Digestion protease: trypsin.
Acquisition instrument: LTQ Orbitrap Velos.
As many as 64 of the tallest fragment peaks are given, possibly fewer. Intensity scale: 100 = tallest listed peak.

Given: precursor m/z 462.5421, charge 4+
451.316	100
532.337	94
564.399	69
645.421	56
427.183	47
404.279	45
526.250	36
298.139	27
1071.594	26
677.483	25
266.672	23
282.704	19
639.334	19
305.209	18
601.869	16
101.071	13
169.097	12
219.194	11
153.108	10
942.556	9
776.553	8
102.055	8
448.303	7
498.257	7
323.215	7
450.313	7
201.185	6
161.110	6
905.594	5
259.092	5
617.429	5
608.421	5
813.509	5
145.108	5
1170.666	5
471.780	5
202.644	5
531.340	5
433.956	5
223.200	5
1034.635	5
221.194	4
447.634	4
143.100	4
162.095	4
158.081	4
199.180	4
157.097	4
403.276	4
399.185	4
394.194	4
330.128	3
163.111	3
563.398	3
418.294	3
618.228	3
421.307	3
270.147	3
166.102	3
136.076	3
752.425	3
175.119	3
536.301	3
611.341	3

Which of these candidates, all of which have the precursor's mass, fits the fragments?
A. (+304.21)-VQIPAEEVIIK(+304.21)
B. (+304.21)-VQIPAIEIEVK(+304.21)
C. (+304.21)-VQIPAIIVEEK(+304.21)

The answer is (+304.21)-VQIPAEEVIIK(+304.21), option A.

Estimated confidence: 99%
Ion assignments:
451.32: y1
532.34: b2
564.40: y2
645.42: b3
427.18: int(PAEE)
404.28: b1
526.25: int(PAEEV)
298.14: int(PAE)
1071.59: b7
677.48: y3
282.70: y2++
639.33: int(PAEEVI)
305.21: tag ion
601.87: y8++
101.07: immonium Q
169.10: int(PA)
942.56: b6
776.55: y4
102.06: immonium E
905.59: y5
259.09: int(EE)
617.43: a3
813.51: b5
1170.67: b8
1034.64: y6
330.13: int(AEE)